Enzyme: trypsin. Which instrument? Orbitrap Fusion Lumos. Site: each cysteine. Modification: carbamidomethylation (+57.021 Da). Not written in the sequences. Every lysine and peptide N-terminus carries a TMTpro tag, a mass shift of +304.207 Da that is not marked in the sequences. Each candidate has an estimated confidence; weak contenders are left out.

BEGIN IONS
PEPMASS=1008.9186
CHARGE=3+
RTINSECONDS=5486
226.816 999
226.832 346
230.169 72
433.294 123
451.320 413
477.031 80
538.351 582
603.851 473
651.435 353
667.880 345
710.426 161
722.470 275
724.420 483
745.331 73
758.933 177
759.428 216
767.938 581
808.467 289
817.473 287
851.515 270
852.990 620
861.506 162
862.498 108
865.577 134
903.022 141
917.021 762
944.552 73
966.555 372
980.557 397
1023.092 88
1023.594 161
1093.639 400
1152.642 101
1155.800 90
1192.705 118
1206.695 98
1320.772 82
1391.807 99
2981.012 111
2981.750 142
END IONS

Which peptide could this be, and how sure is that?
QKPEDQISVAQVIEEALSK
Certainty: very high, 99%

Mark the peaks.
- b2^2, 433.294
- y1, 451.320
- y2, 538.351
- b5^2, 603.851
- y3, 651.435
- b6^2, 667.880
- y4, 722.470
- b7^2, 724.420
- b8-H2O^2, 758.933
- b8-NH3^2, 759.428
- b8^2, 767.938
- b9-H2O^2, 808.467
- b9^2, 817.473
- y5, 851.515
- b10^2, 852.990
- b2, 865.577
- b11^2, 917.021
- b12^2, 966.555
- y6, 980.557
- b13^2, 1023.092
- b13^2 iso1, 1023.594
- y7, 1093.639
- y8, 1192.705
- b5, 1206.695
- y9, 1320.772
- y10, 1391.807

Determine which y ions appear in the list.
y1, y2, y3, y4, y5, y6, y7, y8, y9 and y10.

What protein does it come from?
tRNA pseudouridine synthase A (truA, Q6MQH6), residues 22 to 40.